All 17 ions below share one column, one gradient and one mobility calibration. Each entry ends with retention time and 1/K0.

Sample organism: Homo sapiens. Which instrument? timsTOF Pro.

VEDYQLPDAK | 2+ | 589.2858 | 38.6 min | 0.904
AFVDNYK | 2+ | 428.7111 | 29.6 min | 0.761
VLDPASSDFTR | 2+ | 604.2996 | 43.8 min | 0.915
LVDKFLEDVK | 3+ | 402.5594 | 50.7 min | 0.780
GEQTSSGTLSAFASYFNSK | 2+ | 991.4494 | 64.2 min | 1.184
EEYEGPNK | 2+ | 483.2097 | 12.7 min | 0.806
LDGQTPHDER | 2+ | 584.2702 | 10.8 min | 0.882
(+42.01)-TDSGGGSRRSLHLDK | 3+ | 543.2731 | 30.5 min | 0.795
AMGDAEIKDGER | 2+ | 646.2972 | 22.4 min | 0.955
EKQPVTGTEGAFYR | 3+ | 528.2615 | 33.1 min | 0.817
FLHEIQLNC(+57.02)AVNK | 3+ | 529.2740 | 48.0 min | 0.813
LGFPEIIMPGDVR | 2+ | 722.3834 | 85.6 min | 1.002
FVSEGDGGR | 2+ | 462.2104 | 15.9 min | 0.790
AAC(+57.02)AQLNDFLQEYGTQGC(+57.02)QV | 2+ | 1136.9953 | 81.7 min | 1.237
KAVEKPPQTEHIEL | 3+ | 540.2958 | 33.2 min | 0.846
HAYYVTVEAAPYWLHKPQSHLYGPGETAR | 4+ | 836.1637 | 56.8 min | 1.020
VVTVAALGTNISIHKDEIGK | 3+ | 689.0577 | 55.1 min | 0.968